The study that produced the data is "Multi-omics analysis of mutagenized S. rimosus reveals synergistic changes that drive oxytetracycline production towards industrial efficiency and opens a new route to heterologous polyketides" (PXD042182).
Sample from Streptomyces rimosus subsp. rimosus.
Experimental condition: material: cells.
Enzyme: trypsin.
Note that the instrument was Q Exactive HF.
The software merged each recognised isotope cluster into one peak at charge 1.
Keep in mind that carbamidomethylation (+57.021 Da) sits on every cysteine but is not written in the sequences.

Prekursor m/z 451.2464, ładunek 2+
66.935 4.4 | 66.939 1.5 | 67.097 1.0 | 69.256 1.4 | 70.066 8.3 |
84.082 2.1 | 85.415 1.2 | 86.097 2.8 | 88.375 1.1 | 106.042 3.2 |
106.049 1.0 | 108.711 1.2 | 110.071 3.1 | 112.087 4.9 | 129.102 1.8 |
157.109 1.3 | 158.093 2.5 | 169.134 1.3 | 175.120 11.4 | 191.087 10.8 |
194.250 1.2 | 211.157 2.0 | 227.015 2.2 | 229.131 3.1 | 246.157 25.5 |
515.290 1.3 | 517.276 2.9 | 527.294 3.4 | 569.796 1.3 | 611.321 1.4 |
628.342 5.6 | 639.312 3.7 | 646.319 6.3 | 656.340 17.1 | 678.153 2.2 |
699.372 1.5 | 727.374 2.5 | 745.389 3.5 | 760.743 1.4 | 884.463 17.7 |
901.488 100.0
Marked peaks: 112.087 -> immonium R-NH3, 157.109 -> y1-H2O, 158.093 -> y1-NH3, 175.120 -> y1, 229.131 -> y2-NH3, 246.157 -> y2, 517.276 -> y5, 527.294 -> b5, 628.342 -> a6, 639.312 -> b6-NH3, 646.319 -> y6, 656.340 -> b6, 727.374 -> b7, 745.389 -> y7, 901.488 -> parent
Interpretation: RVEAAEAR (99%)
PTMs: none | Calculated mass: 900.4777 Da | Matched intensity: 71% | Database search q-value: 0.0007 | Species: Streptomyces rimosus | Observed mass: 900.478 Da | Residues the ladder does not order: none